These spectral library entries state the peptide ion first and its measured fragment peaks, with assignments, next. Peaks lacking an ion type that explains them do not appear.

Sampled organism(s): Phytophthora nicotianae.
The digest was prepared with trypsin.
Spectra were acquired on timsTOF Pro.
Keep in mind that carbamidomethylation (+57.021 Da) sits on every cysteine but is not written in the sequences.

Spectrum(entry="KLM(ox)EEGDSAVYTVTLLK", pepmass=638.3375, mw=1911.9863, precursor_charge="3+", peaks=[(372.193,3,"b3-17"),(474.336,14,"y4"),(538.761,5,"b10^2+"),(573.399,18,"y5"),(647.316,6,"b5"),(674.448,46,"y6"),(704.335,6,"b6"),(720.333,8,"b13^2+"),(801.361,8,"b7-18"),(819.364,8,"b7"),(819.504,8,"y7-18"),(837.511,100,"y7"),(888.384,23,"b8-18"),(906.393,22,"b8"),(936.585,21,"y8"),(959.420,9,"b9-18"),(977.431,70,"b9"),(1076.496,29,"b10")])
Confidence: 0.99